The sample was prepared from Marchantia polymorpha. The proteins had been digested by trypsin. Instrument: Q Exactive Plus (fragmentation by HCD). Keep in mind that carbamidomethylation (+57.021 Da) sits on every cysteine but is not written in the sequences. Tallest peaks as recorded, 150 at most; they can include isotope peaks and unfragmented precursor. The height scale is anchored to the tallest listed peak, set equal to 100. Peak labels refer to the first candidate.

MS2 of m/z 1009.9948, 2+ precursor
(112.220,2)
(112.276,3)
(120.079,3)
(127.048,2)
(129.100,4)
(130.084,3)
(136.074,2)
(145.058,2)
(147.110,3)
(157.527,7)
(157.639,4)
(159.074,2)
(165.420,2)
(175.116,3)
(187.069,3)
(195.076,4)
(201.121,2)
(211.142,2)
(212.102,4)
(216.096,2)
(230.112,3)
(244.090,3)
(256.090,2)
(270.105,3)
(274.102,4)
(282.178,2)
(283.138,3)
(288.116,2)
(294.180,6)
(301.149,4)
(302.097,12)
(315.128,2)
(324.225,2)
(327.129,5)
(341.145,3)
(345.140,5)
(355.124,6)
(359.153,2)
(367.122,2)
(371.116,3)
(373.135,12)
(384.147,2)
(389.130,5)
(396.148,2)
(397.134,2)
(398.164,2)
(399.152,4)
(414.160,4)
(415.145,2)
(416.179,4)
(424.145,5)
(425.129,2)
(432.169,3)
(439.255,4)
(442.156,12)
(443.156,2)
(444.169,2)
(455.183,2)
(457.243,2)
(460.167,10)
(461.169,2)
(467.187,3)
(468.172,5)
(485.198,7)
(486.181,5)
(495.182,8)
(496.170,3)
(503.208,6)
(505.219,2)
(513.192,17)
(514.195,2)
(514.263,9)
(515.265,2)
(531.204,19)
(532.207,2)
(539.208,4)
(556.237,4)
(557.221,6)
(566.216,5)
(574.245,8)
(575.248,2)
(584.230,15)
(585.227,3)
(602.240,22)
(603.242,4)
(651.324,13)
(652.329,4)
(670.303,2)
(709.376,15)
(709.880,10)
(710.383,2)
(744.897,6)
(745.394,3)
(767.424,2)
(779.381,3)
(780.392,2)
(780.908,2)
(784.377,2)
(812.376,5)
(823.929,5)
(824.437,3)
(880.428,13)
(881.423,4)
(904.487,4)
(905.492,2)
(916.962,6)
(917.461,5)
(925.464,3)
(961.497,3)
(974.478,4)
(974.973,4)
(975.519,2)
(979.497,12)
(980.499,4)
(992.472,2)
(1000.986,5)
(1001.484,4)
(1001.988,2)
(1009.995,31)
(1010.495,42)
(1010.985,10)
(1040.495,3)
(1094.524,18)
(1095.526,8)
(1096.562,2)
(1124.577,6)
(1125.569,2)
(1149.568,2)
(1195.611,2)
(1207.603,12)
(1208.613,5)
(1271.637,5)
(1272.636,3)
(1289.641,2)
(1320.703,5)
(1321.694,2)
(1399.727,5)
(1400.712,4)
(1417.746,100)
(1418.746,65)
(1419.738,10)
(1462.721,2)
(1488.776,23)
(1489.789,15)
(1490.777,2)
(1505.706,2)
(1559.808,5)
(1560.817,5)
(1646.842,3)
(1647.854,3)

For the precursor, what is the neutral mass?
The neutral mass is 2017.975 Da, from (m/z − 1.00728) × 2.

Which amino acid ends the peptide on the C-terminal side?
K (lysine).

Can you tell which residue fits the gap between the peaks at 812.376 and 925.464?
The spacing of 113.088 matches leucine or isoleucine (L/I), whose residue mass is 113.084.

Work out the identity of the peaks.
147.110 (y1), 294.180 (y2), 457.243 (y3), 514.263 (y4), 651.324 (y5), 779.381 (y6), 880.428 (y7), 979.497 (y8), 1094.524 (y9), 1207.603 (y10), 1320.703 (y11), 1417.746 (y12), 709.376 (y12 2+), 1488.776 (y13), 744.897 (y13 2+), 1559.808 (y14), 1646.842 (y15), 823.929 (y15 2+), 916.962 (y17 2+), 974.478 (y18 2+), 187.069 (b2), 244.090 (b3), 373.135 (b4), 460.167 (b5), 531.204 (b6), 602.240 (b7), 812.376 (b9), 925.464 (b10), 1040.495 (b11), 1505.706 (b15), 129.100 (y1-H2O), 130.084 (y1-NH3), 961.497 (y8-H2O), 1399.727 (y12-H2O), 1400.712 (y12-NH3), 355.124 (b4-H2O), 442.156 (b5-H2O), 513.192 (b6-H2O), 584.230 (b7-H2O), 159.074 (a2), 216.096 (a3), 345.140 (a4), 432.169 (a5), 503.208 (a6), 574.245 (a7), 784.377 (a9), 1000.986 (prec-H2O 2+), 1009.995 (prec 2+), 201.121 (VT internal), 211.142 (PL internal), 212.102 (TQ-H2O internal), 230.112 (TQ internal), 270.105 (ESA-H2O internal), 274.102 (GES internal), 282.178 (APL internal), 288.116 (ESA internal), 302.097 (N[+0.9840]GE internal), 324.225 (PLL internal), 359.153 (ESAA internal), 389.130 (N[+0.9840]GES internal), 439.255 (PLLD internal), 505.219 (HGYF internal), 120.079 (Imm-F), 136.074 (Imm-Y), 443.156 (b5-H2O iso1), 461.169 (b5 iso1), 514.195 (b6-H2O iso1), 515.265 (y4 iso1), 532.207 (b6 iso1), 575.248 (a7 iso1), 603.242 (b7 iso1), 652.329 (y5 iso1), 709.880 (y12 2+ iso1), 710.383 (y12 2+ iso2), 745.394 (y13 2+ iso1), 780.392 (y6 iso1), 824.437 (y15 2+ iso1), 881.423 (y7 iso1), 917.461 (y17 2+ iso1), 974.973 (y18 2+ iso1), 980.499 (y8 iso1), 1001.484 (prec-H2O 2+ iso1), 1001.988 (prec-H2O 2+ iso2), 1010.495 (prec 2+ iso1), 1095.526 (y9 iso1), 1208.613 (y10 iso1), 1418.746 (y12 iso1), 1419.738 (y12 iso2), 1489.789 (y13 iso1), 1560.817 (y14 iso1), 1647.854 (y15 iso1)

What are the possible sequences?
AN[+0.9840]GESAAPLLDVTQHGYFK
Confidence in the match: 99%

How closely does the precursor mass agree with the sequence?
Referenced to the computed m/z of 1009.9945, the error is +0.3 ppm.

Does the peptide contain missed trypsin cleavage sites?
None were missed.

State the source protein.
Large ribosomal subunit protein uL15/eL18 domain-containing protein (AXG93_1278s1100, A0A176WUG8), residues 782 to 800 (not unique: other genes encoding it, 1).